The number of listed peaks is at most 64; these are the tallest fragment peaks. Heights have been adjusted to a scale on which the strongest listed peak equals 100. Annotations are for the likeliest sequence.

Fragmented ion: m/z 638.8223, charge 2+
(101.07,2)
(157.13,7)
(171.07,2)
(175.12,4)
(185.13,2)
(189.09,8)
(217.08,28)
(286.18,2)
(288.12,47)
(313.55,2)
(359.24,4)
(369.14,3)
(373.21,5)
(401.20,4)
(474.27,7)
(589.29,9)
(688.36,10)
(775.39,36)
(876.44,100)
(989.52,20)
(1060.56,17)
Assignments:
- 157.13: int. AI-CO
- 175.12: y1
- 185.13: int. AI
- 189.09: a2
- 217.08: b2
- 286.18: int. AIT
- 288.12: b3
- 359.24: y3
- 373.21: a4
- 401.20: b4
- 474.27: y4
- 775.39: y7
- 876.44: y8
- 989.52: y9
- 1060.56: y10
Call: SEAITSVDDAIR
Match probability: 0.99
PTMs: none
Calculated mass: 1275.6307 Da
Share of listed intensity explained: 91%
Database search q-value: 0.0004
Protein: Epidermal growth factor receptor kinase substrate 8-like protein 2 (EPS8L2, Q9H6S3)
Residues: 65-76
Organism: Homo sapiens
Precursor neutral mass: 1275.630 Da
Order not shown by the fragments: S1-E2, S6-D8, A10-I11

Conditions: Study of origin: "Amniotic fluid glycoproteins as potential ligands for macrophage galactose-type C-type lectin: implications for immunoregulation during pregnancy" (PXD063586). Species of origin: Homo sapiens. The study tests whether human amniotic fluid glycoproteins bind the macrophage galactose-type C-type lectin (MGL, CLEC10A), a possible immunoregulatory route during pregnancy. Amniotic fluid proteins were isolated by MGL pull-down and by the GalNAc-binding lectins WFL and VVL, and identified by LC-MS/MS. MGL-isolated proteins were also separated by gel into fractions. Sample conditions: material: amniotic fluid. The sample was digested using trypsin. The instrument in this experiment was Orbitrap Exploris 480.